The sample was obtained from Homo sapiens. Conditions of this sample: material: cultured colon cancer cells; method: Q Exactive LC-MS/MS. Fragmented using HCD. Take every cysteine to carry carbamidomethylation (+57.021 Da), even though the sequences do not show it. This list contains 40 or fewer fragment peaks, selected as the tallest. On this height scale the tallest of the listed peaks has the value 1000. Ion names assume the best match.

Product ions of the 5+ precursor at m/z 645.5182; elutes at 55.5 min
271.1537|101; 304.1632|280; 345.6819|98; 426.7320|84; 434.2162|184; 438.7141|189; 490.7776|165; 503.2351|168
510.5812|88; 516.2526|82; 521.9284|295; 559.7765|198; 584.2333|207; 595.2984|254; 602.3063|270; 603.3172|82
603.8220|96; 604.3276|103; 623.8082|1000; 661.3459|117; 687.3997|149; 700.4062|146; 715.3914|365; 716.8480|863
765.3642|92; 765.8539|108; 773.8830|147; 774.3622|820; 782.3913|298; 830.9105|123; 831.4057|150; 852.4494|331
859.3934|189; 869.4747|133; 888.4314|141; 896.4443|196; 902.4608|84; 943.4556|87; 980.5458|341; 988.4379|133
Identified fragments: 271.1537 -> b(2)+, 304.1632 -> y(2)+, 345.6819 -> y(5)++, 426.7320 -> b(7)++, 434.2162 -> b(3)+, 438.7141 -> y(7)++, 490.7776 -> b(8)++, 503.2351 -> y(8)++, 521.9284 -> b(13)+++, 559.7765 -> y(9)++, 584.2333 -> int. PENQD, 595.2984 -> y(10)++, 602.3063 -> b(5)+, 603.8220 -> b(10)++, 604.3276 -> b(10)++ isotope, 623.8082 -> y(11)++, 687.3997 -> a(6)+, 715.3914 -> b(6)+, 716.8480 -> y(12)++, 765.8539 -> y(13)-NH3++, 773.8830 -> b(13)-NH3++, 774.3622 -> y(13)++, 782.3913 -> b(13)++, 830.9105 -> y(14)++, 831.4057 -> y(14)++ isotope, 852.4494 -> b(7)+, 859.3934 -> y(7)-NH3+, 896.4443 -> b(15)++, 980.5458 -> b(8)+, 988.4379 -> y(8)-NH3+
Best candidate: NRYPALHKPENQDIDWGALEGETREER
Reliability: high, 99%
Elemental formula: C138H211N43O47
Monoisotopic mass: 3222.5443 Da
Error: +3.2 ppm
Bonds covered: 17 of 26
From protein: Plastin-2 (LCP1, P13796)
Location: 372-398
Taxon: Homo sapiens
Precursor neutral mass: 3222.555 Da